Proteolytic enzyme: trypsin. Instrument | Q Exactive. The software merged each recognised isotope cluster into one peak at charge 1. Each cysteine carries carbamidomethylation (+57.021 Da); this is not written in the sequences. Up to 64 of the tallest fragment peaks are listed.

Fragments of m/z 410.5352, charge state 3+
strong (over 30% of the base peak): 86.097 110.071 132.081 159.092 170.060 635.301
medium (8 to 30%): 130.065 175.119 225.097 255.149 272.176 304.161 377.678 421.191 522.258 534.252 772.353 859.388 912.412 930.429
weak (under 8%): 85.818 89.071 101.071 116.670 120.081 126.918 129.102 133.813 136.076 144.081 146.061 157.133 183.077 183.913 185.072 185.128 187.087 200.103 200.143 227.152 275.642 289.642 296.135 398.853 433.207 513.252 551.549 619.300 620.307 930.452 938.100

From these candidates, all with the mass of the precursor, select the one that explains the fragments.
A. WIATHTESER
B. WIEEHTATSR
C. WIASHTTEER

C

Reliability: 0.99
Peak assignments:
- 86.097: immonium L/I
- 110.071: immonium H
- 157.133: IA-CO internal
- 159.092: immonium W
- 175.119: y1
- 185.128: IA internal
- 225.097: SH internal
- 272.176: a2
- 296.135: ASH internal
- 304.161: y2
- 377.678: y6-H2O++
- 421.191: y7-H2O++
- 433.207: y3
- 513.252: y9-H2O++
- 522.258: y9++
- 534.252: y4
- 635.301: y5
- 772.353: y6
- 859.388: y7
- 912.412: y8-H2O
- 930.429: y8